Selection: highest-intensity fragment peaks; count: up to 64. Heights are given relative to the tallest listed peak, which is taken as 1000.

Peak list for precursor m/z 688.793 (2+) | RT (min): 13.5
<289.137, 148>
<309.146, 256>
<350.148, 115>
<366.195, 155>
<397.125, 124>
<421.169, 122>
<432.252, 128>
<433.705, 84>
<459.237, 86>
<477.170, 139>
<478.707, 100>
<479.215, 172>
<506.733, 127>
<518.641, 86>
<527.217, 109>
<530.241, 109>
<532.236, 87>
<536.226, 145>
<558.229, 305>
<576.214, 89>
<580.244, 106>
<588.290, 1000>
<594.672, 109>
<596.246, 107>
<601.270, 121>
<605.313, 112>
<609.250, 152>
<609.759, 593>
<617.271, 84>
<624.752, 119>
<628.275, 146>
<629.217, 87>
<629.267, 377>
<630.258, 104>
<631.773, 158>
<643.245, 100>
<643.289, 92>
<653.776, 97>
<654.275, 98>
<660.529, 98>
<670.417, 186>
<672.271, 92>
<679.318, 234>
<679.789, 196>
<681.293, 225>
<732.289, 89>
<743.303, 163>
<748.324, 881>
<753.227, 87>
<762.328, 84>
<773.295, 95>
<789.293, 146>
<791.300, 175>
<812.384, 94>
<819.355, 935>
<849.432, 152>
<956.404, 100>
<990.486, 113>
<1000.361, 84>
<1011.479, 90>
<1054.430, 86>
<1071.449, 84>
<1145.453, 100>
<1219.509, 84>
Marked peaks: b4+ = 421.169; y8++ = 478.707; y9-H2O++ = 527.217; y9++ = 536.226; b5+ = 558.229; y5+ = 588.290; a6+ = 601.270; y10++ = 609.759; b6+ = 629.267; p-H2O++ = 679.789; y6+ = 748.324; b7+ = 789.293; y7+ = 819.355; y8+ = 956.404; y9-NH3+ = 1054.430; y9+ = 1071.449; b10+ = 1145.453
Top candidate: ASFDHAC[+57.0215]PVC[+57.0215]GR
Estimated confidence: high
Cleavages seen: 7 of 11; From protein: Zinc finger protein 219 (ZNF219, Q9P2Y4); Protein positions: 298-309

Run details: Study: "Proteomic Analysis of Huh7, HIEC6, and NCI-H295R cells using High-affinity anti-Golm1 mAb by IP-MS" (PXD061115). The sample material stems from Homo sapiens. Sample conditions: strain: NCI-H295R; treatment: control IgG pull-down; extract: immunoprecipitation. Digestion was done with trypsin. Run on Bruker Daltonics timsTOF series.